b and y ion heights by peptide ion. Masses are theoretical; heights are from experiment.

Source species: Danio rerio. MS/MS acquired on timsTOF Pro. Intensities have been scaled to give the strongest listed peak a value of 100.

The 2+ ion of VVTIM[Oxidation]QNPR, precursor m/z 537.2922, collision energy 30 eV
272.172 8 y_2
300.192 20 b_3
386.215 11 y_3
514.273 10 y_4
560.311 100 b_5
661.309 17 y_5
688.370 2 b_6
774.393 2 y_6
802.413 10 b_7
875.440 27 y_7
974.509 9 y_8

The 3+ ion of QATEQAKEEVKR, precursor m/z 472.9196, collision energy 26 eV
266.166 31 y_4^2
303.214 5 y_2
330.687 19 y_5^2
394.735 25 y_6^2
402.282 13 y_3
430.193 30 b_4
430.253 68 y_7^2
494.283 37 y_8^2
531.325 65 y_4
558.804 53 y_9^2
609.328 37 y_10^2
629.289 22 b_6
644.846 20 y_11^2
660.367 100 y_5
788.462 37 y_6
859.500 25 y_7
987.558 5 y_8

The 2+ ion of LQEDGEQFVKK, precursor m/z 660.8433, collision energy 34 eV
242.150 52 b_2
275.208 59 y_2
371.193 58 b_3
374.276 58 y_3
486.219 65 b_4
521.345 92 y_4
543.241 12 b_5
649.403 92 y_5
672.284 41 b_6
778.446 45 y_6
800.342 20 b_7
835.467 73 y_7
947.411 12 b_8
950.494 40 y_8
1046.479 11 b_9
1079.537 100 y_9
1207.595 50 y_10